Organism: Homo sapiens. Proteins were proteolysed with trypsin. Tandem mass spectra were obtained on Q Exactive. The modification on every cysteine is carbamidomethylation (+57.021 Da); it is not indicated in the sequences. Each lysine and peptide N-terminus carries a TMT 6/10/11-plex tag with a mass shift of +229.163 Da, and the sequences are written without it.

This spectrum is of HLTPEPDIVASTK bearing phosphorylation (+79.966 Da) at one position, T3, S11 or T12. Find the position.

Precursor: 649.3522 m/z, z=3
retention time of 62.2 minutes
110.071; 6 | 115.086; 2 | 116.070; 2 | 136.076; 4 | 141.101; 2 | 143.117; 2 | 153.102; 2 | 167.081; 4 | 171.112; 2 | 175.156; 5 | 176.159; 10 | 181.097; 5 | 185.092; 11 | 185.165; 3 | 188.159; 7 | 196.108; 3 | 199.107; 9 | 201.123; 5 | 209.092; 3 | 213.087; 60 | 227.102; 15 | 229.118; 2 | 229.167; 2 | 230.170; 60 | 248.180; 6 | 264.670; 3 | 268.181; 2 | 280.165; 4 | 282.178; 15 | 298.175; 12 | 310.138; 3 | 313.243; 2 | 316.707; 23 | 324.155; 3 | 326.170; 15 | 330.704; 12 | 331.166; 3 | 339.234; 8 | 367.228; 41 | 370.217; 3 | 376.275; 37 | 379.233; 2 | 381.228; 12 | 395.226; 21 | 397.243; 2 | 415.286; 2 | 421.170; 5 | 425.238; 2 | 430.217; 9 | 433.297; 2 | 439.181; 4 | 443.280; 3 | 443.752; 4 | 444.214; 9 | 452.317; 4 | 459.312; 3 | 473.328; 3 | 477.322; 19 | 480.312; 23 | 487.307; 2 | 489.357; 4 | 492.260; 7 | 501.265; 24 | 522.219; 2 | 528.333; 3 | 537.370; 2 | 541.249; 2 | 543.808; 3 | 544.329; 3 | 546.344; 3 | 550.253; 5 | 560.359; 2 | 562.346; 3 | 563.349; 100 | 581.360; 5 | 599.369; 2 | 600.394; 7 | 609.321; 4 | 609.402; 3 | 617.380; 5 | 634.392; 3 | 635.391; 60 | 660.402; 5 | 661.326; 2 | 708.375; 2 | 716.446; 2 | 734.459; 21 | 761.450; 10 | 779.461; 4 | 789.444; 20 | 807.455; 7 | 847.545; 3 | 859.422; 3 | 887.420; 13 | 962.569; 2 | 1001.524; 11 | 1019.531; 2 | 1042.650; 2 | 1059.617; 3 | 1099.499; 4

Modification site T3, peptide HLT(+79.97)PEPDIVASTK. Ion evidence (y4 at 635.391, y5 at 734.459 and b5 at 887.420) fits T3, not S11. When tested against y2 at 477.322, y4 at 635.391 and y5 at 734.459, the placement at T3 holds and the placement at T12 does not.

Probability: 99%
Fragment matches: 376.28 y1, 477.32 y2, 635.39 y4, 734.46 y5, 847.55 y6, 962.57 y7, 1059.62 y8, 367.23 b1, 480.31 b2, 661.33 b3, 331.17 b3(2+), 887.42 b5, 444.21 b5(2+), 1099.50 b7, 550.25 b7(2+), 459.31 y2-H2O, 546.34 y3-H2O, 617.38 y4-H2O, 716.45 y5-H2O, 563.35 b3-H3PO4, 282.18 b3-H3PO4(2+), 660.40 b4-H3PO4, 330.70 b4-H3PO4(2+), 789.44 b5-H3PO4, 395.23 b5-H3PO4(2+), 443.75 b6-H3PO4(2+), 1001.52 b7-H3PO4, 501.27 b7-H3PO4(2+), 541.25 b7-H2O(2+), 339.23 a1, 452.32 a2, 859.42 a5, 143.12 int VA-CO, 171.11 int VA, 185.09 int PD-CO, 199.11 int PE-CO, 201.12 int DI-CO, 209.09 int PE-H2O, 213.09 int PD, 227.10 int PE, 229.12 int DI, 324.16 int PEP, 326.17 int PDI, 425.24 int PDIV, 439.18 int PEPD, 110.07 Imm-H, 230.17 whole tag